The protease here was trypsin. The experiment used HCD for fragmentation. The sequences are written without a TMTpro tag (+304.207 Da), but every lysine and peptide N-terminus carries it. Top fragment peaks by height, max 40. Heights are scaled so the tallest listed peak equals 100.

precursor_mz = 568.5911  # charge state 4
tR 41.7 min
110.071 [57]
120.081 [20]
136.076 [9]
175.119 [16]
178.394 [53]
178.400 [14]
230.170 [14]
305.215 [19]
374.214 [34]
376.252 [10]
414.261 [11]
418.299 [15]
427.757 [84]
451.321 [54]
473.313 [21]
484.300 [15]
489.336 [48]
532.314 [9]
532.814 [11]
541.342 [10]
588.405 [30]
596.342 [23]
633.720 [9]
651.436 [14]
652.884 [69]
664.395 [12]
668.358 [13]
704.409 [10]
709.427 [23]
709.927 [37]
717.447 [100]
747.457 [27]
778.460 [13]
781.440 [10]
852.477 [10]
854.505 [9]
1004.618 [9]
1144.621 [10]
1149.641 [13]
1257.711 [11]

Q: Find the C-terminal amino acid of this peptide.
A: Arginine (R)

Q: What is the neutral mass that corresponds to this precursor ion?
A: Computed: 2270.335 Da. Method: (m/z − 1.00728) × 4.

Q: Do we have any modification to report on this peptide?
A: No modification to report.

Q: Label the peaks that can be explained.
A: 175.119 (y1 +R), 374.214 (y3 +AQ), 532.314 (y7²⁺), 596.342 (y8²⁺ +Q), 652.884 (y9²⁺ +I), 709.427 (y10²⁺ +I), 376.252 (b1 +A), 489.336 (b2 +L), 588.405 (b3 +V), 717.447 (b4 +E), 854.505 (b5 +H), 427.757 (b5²⁺), 484.300 (b6²⁺ +I), 110.071 (immonium H), 305.215 (whole tag), 532.814 (y7²⁺ iso1), 709.927 (y10²⁺ iso1)

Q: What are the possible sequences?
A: ALVEHIIQAKADAQR - 99%

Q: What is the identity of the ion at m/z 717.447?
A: The peak at m/z 717.447 belongs to b4, i.e. the first 4 residues (ALVE), charge 1+.